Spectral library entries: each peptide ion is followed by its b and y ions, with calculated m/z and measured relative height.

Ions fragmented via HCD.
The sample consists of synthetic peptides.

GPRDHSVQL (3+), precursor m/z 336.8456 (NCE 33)
```text
(132.102,38) "y1"
(282.138,49) "b5++"
(311.183,4) "b3"
(325.654,100) "b6++"
(375.188,23) "b7++"
(426.210,16) "b4"
(439.217,5) "b8++"
(563.268,35) "b5"
(650.300,33) "b6"
(749.369,14) "b7"
```

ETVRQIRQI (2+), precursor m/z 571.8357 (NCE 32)
```text
(132.102,7) "y1"
(231.098,18) "b2"
(260.160,10) "y2"
(416.262,32) "y3"
(442.259,100) "b7++"
(456.791,10) "y7++"
(486.267,19) "b4"
(506.288,81) "b8++"
(507.314,100) "y8++"
(529.346,24) "y4"
(614.326,14) "b5"
(657.404,43) "y5"
(727.410,26) "b6"
(883.511,4) "b7"
```

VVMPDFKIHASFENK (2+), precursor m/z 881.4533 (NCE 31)
```text
(147.113,14) "y1"
(199.144,90) "b2"
(261.156,24) "y2"
(330.185,4) "b3"
(390.198,5) "y3"
(537.267,8) "y4"
(610.825,17) "y10++"
(624.299,17) "y5"
(668.338,7) "y11++"
(686.858,2) "b12++"
(689.333,3) "b6"
(695.336,17) "y6"
(716.865,100) "y12++"
(751.379,3) "b13++"
(782.385,59) "y13++"
(808.401,3) "b14++"
(831.919,8) "y14++"
(832.395,51) "y7"
(930.512,5) "b8"
(945.479,24) "y8"
(1067.571,4) "b9"
(1073.574,10) "y9"
(1138.608,3) "b10"
(1220.642,12) "y10"
(1335.669,7) "y11"
(1372.708,2) "b12"
(1432.722,61) "y12"
(1501.751,9) "b13"
(1563.762,11) "y13"
(1615.794,2) "b14"
```

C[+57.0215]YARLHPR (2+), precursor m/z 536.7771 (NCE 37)
```text
(175.119,94) "y1"
(272.172,91) "y2"
(324.101,25) "b2"
(395.138,11) "b3"
(409.231,30) "y3"
(522.315,39) "y4"
(551.240,30) "b4"
(664.324,16) "b5"
(801.382,100) "b6"
```

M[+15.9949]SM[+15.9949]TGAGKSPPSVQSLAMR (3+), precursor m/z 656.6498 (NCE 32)
```text
(175.119,36) "y1"
(235.075,20) "b2"
(382.110,14) "b3"
(490.281,12) "y4"
(494.766,17) "y9++"
(543.292,100) "y10++"
(577.313,46) "y5"
(705.371,46) "y6"
(743.396,20) "y15++"
(793.920,25) "y16++"
(804.440,13) "y7"
(883.365,11) "b9"
(891.472,16) "y8"
(988.524,46) "y9"
(1085.577,55) "y10"
(1172.609,18) "y11"
```

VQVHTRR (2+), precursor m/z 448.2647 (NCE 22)
```text
(175.119,99) "y1"
(228.134,55) "b2"
(285.167,22) "y4++"
(327.203,8) "b3"
(334.701,37) "y5++"
(398.730,30) "y6++"
(432.268,8) "y3"
(569.327,24) "y4"
(668.395,25) "y5"
(721.410,100) "b6"
```

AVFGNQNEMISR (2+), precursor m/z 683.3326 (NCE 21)
```text
(171.113,9) "b2"
(175.119,3) "y1"
(262.151,12) "y2"
(318.181,5) "b3"
(375.235,5) "y3"
(489.246,1) "b5"
(506.276,7) "y4"
(524.746,2) "y9++"
(598.280,100) "y10++"
(617.304,4) "b6"
(635.318,4) "y5"
(647.814,2) "y11++"
(749.361,8) "y6"
(860.390,2) "b8"
(877.420,4) "y7"
(991.463,8) "y8"
(1048.484,21) "y9"
(1104.514,5) "b10"
(1191.546,1) "b11"
(1195.552,13) "y10"
```

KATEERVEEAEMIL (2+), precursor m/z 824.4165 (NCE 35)
```text
(132.102,15) "y1"
(200.139,9) "b2"
(245.186,18) "y2"
(472.246,7) "b8++"
(536.767,14) "b9++"
(572.286,30) "b10++"
(636.807,100) "b11++"
(702.327,24) "b12++"
(715.373,6) "b6"
(943.484,14) "b8"
(1072.527,9) "b9"
(1143.564,9) "b10"
(1272.607,41) "b11"
(1403.647,16) "b12"
```

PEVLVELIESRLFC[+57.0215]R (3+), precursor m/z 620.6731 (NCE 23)
```text
(227.103,39) "b2"
(326.171,24) "b3"
(419.721,6) "y6++"
(439.255,11) "b4"
(484.243,1) "y7++"
(538.324,4) "b5"
(540.785,4) "y8++"
(597.327,9) "y9++"
(633.359,3) "b11++"
(661.848,20) "y10++"
(667.366,1) "b6"
(711.382,37) "y11++"
(767.924,52) "y12++"
(780.450,3) "b7"
(817.458,100) "y13++"
(881.980,25) "y14++"
(1022.577,1) "b9"
```

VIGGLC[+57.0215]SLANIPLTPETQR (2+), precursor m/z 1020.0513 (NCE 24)
```text
(175.119,2) "y1"
(213.160,1) "b2"
(303.178,1) "y2"
(327.203,3) "b4"
(404.225,2) "y3"
(440.287,2) "b5"
(533.268,1) "y4"
(600.317,2) "b6"
(630.321,31) "y5"
(687.349,3) "b7"
(731.368,9) "y6"
(800.433,5) "b8"
(844.452,2) "y7"
(871.471,5) "b9"
(913.975,4) "y17++"
(941.505,100) "y8"
(970.517,1) "y18++"
(985.514,10) "b10"
(1054.589,9) "y9"
(1098.598,35) "b11"
(1168.632,12) "y10"
(1239.669,15) "y11"
(1308.734,1) "b13"
(1352.753,4) "y12"
(1409.782,5) "b14"
(1439.785,5) "y13"
(1599.816,4) "y14"
(1826.943,1) "y17"
```

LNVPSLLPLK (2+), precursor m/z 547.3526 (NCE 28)
```text
(147.113,2) "y1"
(228.134,90) "b2"
(260.197,1) "y2"
(327.203,14) "b3"
(357.250,21) "y3"
(384.255,14) "y7++"
(424.255,1) "b4"
(433.789,4) "y8++"
(470.334,3) "y4"
(583.418,1) "y5"
(624.372,1) "b6"
(670.450,7) "y6"
(737.456,1) "b7"
(767.503,100) "y7"
(866.571,14) "y8"
(947.592,1) "b9"
(980.614,4) "y9"
```

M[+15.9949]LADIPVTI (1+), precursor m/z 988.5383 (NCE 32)
```text
(132.102,1) "y1"
(233.150,13) "y2"
(261.127,38) "b2"
(332.164,25) "b3"
(332.218,1) "y3"
(429.271,33) "y4"
(447.191,100) "b4"
(542.355,3) "y5"
(560.275,9) "b5"
(657.328,1) "b6"
(756.396,1) "b7"
(857.444,1) "b8"
```

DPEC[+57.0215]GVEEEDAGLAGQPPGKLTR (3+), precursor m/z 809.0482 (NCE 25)
```text
(175.119,13) "y1"
(213.087,21) "b2"
(342.130,44) "b3"
(384.740,70) "y7++"
(502.160,32) "b4"
(512.799,24) "y10++"
(559.182,14) "b5"
(658.250,34) "b6"
(671.420,14) "y6"
(755.405,11) "y15++"
(768.473,100) "y7"
(819.926,39) "y16++"
(884.447,73) "y17++"
(933.981,32) "y18++"
(953.553,29) "y9"
(962.492,79) "y19++"
(1042.507,66) "y20++"
(1107.029,18) "y21++"
(1288.463,30) "b12"
```